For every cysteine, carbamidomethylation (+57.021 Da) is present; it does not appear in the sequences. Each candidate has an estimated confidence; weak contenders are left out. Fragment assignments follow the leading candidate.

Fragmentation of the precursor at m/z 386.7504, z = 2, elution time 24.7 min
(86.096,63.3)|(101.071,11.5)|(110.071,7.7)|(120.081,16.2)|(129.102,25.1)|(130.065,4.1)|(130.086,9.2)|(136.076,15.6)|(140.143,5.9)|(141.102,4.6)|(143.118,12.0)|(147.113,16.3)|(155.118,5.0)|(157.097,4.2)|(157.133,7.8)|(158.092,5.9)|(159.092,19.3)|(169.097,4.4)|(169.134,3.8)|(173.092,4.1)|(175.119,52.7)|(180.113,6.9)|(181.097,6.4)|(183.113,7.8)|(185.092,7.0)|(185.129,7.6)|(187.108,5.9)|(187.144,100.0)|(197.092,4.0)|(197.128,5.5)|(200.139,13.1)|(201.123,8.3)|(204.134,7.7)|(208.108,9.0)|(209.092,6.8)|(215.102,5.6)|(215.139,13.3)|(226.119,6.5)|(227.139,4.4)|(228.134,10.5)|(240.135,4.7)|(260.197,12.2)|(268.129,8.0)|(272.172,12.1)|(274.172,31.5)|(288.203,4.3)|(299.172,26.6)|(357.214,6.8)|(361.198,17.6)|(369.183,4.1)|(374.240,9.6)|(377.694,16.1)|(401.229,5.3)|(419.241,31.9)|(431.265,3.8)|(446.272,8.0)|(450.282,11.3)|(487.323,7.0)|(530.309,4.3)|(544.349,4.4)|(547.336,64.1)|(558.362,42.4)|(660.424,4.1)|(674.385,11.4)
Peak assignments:
- imm. L/I, 86.096
- y1-H2O, 129.102
- y1-NH3, 130.086
- y1, 147.113
- a2, 187.144
- b2-H2O, 197.128
- b2, 215.139
- y2, 260.197
- ALN internal, 299.172
- y3-NH3, 357.214
- y3, 374.240
- y4, 487.323
- y5, 558.362
Sequence: TIALNLK, very high, 99%
Chemical formula: C35H65N9O10 | Calculated mass: 771.4854 Da | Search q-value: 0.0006 | Neutral mass: 771.486 Da | Order not shown by the fragments: T1-I2

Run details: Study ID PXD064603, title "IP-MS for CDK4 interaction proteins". organism=Homo sapiens. The sample: strain: HEK-293T; material: cells; genotype: Flag empty vector; treatment: anti-Flag immunoprecipitation; time: 48 h after transfection; extract: Flag M2-agarose pull-down, SDS-PAGE. Digestion was done with trypsin. Fragmentation: HCD; instrument: Orbitrap Fusion Lumos.